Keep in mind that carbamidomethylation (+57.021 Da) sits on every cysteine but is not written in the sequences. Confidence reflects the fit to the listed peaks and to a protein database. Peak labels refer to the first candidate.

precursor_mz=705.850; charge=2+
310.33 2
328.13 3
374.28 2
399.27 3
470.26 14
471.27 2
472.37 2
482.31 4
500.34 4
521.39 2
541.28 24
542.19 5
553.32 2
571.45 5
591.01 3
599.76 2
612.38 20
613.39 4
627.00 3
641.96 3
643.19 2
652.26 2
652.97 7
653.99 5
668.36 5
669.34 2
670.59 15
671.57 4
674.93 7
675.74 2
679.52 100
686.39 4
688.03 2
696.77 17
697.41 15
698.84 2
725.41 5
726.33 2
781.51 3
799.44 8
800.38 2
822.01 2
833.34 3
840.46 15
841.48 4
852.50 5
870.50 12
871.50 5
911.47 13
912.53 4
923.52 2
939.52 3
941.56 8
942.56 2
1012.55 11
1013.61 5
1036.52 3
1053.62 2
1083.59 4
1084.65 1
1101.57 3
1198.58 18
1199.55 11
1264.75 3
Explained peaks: 470.26 = y(3) +CYK, 541.28 = y(4) +A, 612.38 = y(5) +A, 725.41 = y(6) +I, 840.46 = y(7) +D, 911.47 = y(8) +A, 1012.55 = y(9) +T, 1198.58 = y(11) +DA, 328.13 = b(3) +IVD, 399.27 = b(4) +A, 500.34 = b(5) +T, 571.45 = b(6) +A, 686.39 = b(7) +D, 799.44 = b(8) +I, 870.50 = b(9) +A, 941.56 = b(10) +A, 1101.57 = b(11) +C, 1264.75 = b(12) +Y, 482.31 = b(5)-H2O, 553.32 = b(6)-H2O, 668.36 = b(7)-H2O, 781.51 = b(8)-H2O, 852.50 = b(9)-H2O, 923.52 = b(10)-H2O, 472.37 = a(5), 696.77 = precursor-H2O²⁺, 471.27 = y(3) isotope, 542.19 = y(4) isotope, 613.39 = y(5) isotope, 669.34 = b(7)-H2O isotope, 726.33 = y(6) isotope, 800.38 = b(8) isotope, 841.48 = y(7) isotope, 871.50 = b(9) isotope, 912.53 = y(8) isotope, 942.56 = b(10) isotope, 1013.61 = y(9) isotope, 1199.55 = y(11) isotope
Interpretation: IVDATADIAACYK, 99%
Explained intensity: 57%
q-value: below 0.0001
Protein match: Orotidine 5'-phosphate decarboxylase (pyrF, A0AAC9QSU6)
Residues: 48-60
Observed mass: 1409.685 Da
Stretches of unproven order: I1-V2

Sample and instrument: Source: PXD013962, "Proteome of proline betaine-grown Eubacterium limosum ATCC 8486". The origin of the sample is Eubacterium limosum. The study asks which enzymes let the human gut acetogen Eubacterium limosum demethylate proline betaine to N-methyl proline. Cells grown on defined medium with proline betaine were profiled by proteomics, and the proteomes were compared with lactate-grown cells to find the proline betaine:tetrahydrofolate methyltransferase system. Peptides were produced with trypsin as the protease. Spectra were acquired on Orbitrap Fusion. Low-resolution MS/MS; allow 0.5 m/z on fragment masses.